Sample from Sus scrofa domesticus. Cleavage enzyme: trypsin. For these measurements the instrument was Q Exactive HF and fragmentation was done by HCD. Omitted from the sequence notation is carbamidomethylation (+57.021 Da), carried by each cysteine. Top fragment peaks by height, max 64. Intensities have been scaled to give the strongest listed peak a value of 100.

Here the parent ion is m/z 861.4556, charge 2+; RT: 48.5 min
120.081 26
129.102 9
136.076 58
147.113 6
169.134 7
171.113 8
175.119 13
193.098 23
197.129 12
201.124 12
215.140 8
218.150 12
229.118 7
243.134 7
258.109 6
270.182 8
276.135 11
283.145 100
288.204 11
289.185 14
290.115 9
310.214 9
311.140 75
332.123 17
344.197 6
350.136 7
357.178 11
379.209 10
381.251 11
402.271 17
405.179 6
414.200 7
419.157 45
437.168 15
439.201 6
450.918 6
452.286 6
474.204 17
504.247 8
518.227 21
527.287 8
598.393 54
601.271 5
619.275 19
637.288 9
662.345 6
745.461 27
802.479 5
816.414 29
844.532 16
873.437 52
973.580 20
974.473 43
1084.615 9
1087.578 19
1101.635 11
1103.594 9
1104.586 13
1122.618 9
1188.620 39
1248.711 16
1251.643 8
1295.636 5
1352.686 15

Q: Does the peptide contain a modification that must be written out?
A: No modification to report.

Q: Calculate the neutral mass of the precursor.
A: M = (m/z − 1.00728) × 2 = 1720.897 Da.

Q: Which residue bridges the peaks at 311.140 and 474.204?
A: Here the gap is 163.064, a match for tyrosine (Y) with its residue mass of 163.063.

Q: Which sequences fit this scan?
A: YFYFQEVFPVLAAK
Confidence: almost certain

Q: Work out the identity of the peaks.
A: imm F = 120.081, y1-H2O = 129.102, imm Y = 136.076, y1 = 147.113, PV-CO internal = 169.134, PV internal = 197.129, y2-NH3 = 201.124, y2 = 218.150, EV internal = 229.118, QE internal = 258.109, FQ internal = 276.135, a2 = 283.145, y3 = 289.185, PVL internal = 310.214, b2 = 311.140, VFP internal = 344.197, QEV internal = 357.178, PVLA internal = 381.251, y4 = 402.271, FQE internal = 405.179, YFQ internal = 439.201, PVLAA internal = 452.286, b3 = 474.204, FQEV internal = 504.247, y6 = 598.393, y7 = 745.461, y8 = 844.532, y9 = 973.580, y10-NH3 = 1084.615, y10 = 1101.635, y11 = 1248.711

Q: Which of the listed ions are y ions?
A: y1, y2, y3, y4, y6, y7, y8, y9, y10 and y11.

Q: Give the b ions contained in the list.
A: b2 and b3.

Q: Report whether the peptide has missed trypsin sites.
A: None.

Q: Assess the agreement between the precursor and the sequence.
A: The m/z should be 861.4505 in theory, so the error is +5.9 ppm.